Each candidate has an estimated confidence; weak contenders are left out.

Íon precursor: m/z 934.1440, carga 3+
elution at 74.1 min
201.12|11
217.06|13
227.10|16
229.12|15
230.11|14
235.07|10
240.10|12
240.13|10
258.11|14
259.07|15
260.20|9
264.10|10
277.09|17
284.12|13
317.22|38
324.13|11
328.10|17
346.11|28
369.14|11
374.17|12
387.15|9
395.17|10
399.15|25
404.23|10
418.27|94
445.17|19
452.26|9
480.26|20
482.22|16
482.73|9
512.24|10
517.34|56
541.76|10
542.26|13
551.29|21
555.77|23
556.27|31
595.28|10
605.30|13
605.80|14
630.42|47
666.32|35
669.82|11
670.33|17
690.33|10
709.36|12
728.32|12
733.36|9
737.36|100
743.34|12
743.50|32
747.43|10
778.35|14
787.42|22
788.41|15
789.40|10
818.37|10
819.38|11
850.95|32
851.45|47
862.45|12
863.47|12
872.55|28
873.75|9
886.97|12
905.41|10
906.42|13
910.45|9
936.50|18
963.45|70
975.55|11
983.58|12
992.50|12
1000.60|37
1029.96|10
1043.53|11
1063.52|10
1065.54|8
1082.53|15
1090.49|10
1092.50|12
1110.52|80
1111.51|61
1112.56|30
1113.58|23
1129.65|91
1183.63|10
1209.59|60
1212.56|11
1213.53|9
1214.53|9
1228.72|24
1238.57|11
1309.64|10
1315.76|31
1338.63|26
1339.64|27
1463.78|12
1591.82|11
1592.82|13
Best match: SAAIHADAPEFVEM[Oxidation]SVEQEILVTGIK
Conf.: 0.99
Elemental formula: C123H198N30O42S; Error: +3.6 ppm; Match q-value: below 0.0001; From protein: H(+)-transporting two-sector ATPase (LOC103506594, A0A1S3CWJ4); Organism: Diaphorina citri; Measured neutral mass: 2799.410 Da
What each peak is:
y2	260.20
y3	317.22
y4	418.27
y5	517.34
y6	630.42
y7	743.50
y8	872.55
y9	1000.60
y10	1129.65
y11	1228.72
y12	1315.76
y14	1591.82
b3	230.11
b5	480.26
b6	551.29
b7	666.32
b8	737.36
b10	963.45
b11	1110.52
b11++	555.77
b12	1209.59
b12++	605.30
b13	1338.63
b13++	669.82
b14++	743.34
y4-NH3++	201.12
y9-NH3	983.58
y14-H2O++	787.42
b11-H2O	1092.50
a5	452.26
a8	709.36
a11	1082.53
M[Oxidation]S-H2O internal	217.06
PE internal	227.10
VE internal	229.12
M[Oxidation]S internal	235.07
EQ-H2O internal	240.10
EQ internal	258.11
EM[Oxidation]-H2O internal	259.07
EM[Oxidation] internal	277.09
DAP internal	284.12
HAD internal	324.13
EQE-H2O internal	369.14
PEF internal	374.17
EQE internal	387.15
HADA internal	395.17
b11++ iso1	556.27
b12++ iso1	605.80
b13 iso1	1339.64
y14 iso1	1592.82

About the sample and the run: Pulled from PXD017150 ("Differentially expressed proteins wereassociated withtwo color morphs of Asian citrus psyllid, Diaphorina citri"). Sample source (organism): Diaphorina citri. Proteins were cut into peptides with trypsin. For these measurements the instrument was Q Exactive.